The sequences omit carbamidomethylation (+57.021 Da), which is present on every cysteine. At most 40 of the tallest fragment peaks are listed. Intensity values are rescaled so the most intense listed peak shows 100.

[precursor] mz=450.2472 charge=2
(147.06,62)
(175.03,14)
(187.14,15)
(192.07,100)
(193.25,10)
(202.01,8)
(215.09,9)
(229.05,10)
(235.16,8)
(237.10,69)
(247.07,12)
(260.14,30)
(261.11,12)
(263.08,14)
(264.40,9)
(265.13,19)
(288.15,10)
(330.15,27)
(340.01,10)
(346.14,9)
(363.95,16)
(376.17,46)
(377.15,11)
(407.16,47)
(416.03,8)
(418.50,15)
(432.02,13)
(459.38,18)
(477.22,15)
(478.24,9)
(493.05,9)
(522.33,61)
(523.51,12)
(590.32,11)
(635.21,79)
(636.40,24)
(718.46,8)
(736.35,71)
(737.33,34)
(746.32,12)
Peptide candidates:
#1 YTIDFLK - 0.50
#2 YTLDFIK - 0.50
Measured neutral mass: 898.480 Da
Ions assigned under the best match:
  635.21 y5+
  736.35 y6+
  237.10 a2+
  147.06 y1+
  522.33 y4+
  407.16 y3+
  737.33 y6+ M+1
  260.14 y2+
  636.40 y5+ M+1
  265.13 b2+
  523.51 y4+ M+1
  247.07 b2-H2O+
  493.05 b4+
  718.46 y6-H2O+

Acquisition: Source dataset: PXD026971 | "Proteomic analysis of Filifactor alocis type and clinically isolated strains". The analysed material came from Filifactor alocis. Recorded for this sample: material: cells; medium: fastidious anaerobe agar; time: 3 days; extract: tryptic digest (PreOmics iST). Proteolytic enzyme: trypsin. Acquired on Orbitrap Fusion with HCD. Fragment masses are of low resolution, good to about 0.5 m/z.